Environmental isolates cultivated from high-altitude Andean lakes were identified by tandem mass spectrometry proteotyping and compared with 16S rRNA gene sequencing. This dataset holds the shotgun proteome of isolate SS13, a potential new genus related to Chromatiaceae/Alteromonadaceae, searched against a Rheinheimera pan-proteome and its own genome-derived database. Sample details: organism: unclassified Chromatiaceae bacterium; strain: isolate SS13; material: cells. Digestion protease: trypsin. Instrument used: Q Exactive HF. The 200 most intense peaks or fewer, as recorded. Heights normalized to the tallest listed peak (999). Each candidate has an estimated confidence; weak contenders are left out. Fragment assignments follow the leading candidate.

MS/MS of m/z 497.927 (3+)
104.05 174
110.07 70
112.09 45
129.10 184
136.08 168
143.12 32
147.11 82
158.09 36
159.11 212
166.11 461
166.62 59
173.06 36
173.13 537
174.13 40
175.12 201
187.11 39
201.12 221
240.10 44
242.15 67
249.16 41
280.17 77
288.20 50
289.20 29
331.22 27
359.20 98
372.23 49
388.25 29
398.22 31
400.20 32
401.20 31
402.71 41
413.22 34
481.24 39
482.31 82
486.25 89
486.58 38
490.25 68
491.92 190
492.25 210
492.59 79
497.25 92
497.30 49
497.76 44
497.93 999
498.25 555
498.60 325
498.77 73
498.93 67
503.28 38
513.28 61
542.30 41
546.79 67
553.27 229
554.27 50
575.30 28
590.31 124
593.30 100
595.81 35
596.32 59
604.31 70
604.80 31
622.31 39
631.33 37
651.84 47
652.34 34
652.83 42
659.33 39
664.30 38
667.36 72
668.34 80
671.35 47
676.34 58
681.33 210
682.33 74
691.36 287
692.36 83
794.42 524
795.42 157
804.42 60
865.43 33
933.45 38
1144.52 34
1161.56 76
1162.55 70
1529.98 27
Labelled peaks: {"175.12": "y1 +R", "331.22": "y2 +R", "166.11": "y2 2+", "280.17": "y4 2+ +ID", "490.25": "y7 2+ +YQE", "546.79": "y8 2+ +L", "604.31": "y9 2+ +D", "400.20": "b3 +QRD", "513.28": "b4 +L", "676.34": "b5 +Y", "402.71": "b6 2+ +Q", "933.45": "b7 +E", "1161.56": "b9 +ID", "659.33": "b10 2+ +R", "158.09": "y1-NH3", "542.30": "y4-NH3", "671.35": "y5-NH3", "481.24": "y7-H2O 2+", "1144.52": "b9-NH3", "491.92": "p-H2O 3+", "492.25": "p-NH3 3+", "497.93": "p 3+", "112.09": "imm R-NH3", "136.08": "imm Y", "166.62": "y2 2+ 13C", "492.59": "p-NH3 3+ 13C", "1162.55": "b9 13C"}
Candidates:
1. QRDLYQEIDRR (uncertain)
2. QRDIYQEIDRR (uncertain)
Mass alone cannot separate the I and L versions.